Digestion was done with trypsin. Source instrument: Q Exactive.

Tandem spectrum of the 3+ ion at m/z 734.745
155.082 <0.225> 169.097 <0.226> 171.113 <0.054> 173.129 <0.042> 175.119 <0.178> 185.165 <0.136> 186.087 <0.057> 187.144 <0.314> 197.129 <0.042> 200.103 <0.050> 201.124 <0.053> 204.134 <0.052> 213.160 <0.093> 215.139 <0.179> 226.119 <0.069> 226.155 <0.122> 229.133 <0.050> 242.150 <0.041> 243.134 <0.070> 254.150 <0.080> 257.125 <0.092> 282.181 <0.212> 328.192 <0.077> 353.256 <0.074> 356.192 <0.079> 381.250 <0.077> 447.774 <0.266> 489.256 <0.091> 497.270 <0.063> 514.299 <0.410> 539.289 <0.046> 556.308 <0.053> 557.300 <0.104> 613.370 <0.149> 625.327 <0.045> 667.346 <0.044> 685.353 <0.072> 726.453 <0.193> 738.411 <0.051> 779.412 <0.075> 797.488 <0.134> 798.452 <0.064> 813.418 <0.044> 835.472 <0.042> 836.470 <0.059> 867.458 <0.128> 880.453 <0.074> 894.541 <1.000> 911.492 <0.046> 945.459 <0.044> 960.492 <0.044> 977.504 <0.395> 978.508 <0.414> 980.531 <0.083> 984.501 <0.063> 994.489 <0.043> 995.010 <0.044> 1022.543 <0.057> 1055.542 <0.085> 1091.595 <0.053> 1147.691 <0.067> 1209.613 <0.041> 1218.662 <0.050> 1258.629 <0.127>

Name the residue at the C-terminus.
Arginine (R)

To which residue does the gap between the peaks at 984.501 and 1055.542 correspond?
The gap is 71.041, which matches alanine (A), residue mass 71.037.

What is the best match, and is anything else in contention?
IESQVQLADAPGVPALVPLER (99%)

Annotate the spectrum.
y8+ (894.541), y4+ (514.299), y8++ (447.774), internal AP (169.097), internal PG (155.082), internal PAL (282.181), y6+ (726.453), a2+ (215.139), y1+ (175.119), y5+ (613.370), internal LV-CO (185.165), y7+ (797.488), internal LV (213.160), b10+ (1055.542), internal PGV (254.150), internal QVQ (356.192), internal VPAL (381.250), b6+ (685.353), b2+ (243.134), internal APG (226.119), y11+ (1147.691), y4-NH3+ (497.270), b9+ (984.501), b5-H2O+ (539.289), b6-H2O+ (667.346), internal VP (197.129), b12+ (1209.613), internal QL (242.150)

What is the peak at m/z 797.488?
The peak at m/z 797.488 belongs to y7+, i.e. the last 7 residues (ALVPLER), charge 1+.

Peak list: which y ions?
y1, y4, y5, y6, y7, y8 and y11.